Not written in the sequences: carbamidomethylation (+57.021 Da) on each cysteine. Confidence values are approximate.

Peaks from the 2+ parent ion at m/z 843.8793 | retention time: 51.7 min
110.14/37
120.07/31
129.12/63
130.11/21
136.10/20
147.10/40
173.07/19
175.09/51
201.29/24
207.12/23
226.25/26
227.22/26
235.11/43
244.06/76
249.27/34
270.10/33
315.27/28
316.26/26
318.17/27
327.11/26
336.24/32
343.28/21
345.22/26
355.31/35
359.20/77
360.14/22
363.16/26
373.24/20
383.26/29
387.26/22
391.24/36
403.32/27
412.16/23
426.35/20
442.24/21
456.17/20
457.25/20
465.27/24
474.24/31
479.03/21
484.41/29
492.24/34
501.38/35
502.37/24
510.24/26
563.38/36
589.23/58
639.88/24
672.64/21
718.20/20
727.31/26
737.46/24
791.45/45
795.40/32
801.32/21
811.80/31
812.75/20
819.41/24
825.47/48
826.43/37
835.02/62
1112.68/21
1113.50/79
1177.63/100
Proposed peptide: SSSFTPGDISM[Oxidation]TTPDK - 0.90
Modifications: oxidation on M11
Calculated mass: 1685.7454 Da
Error: -0.8 ppm
Matched intensity: 36%
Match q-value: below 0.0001
Order taken from the database: S3-F4, P6-I9, S10-T13, P14-K16
Peak assignments: 120.07 is imm F | 129.12 is y1-H2O | 147.10 is y1 or a2 | 175.09 is b2 | 244.06 is b3-H2O | 359.20 is y3 | 360.14 is y3 isotope | 391.24 is b4-H2O | 442.24 is y4-H2O | 492.24 is b5-H2O | 510.24 is b5 | 589.23 is b6-H2O or y11++ | 639.88 is y12++ | 795.40 is y7 | 835.02 is precursor-H2O++ | 1177.63 is y11

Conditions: Species of origin: Salmonella phage SPN3US. Experimental condition: material: cells; medium: M9CA medium with glucose. Proteolytic enzyme: trypsin. Data acquired on Orbitrap Fusion Lumos. The fragment scans are low resolution (about ±0.5 m/z).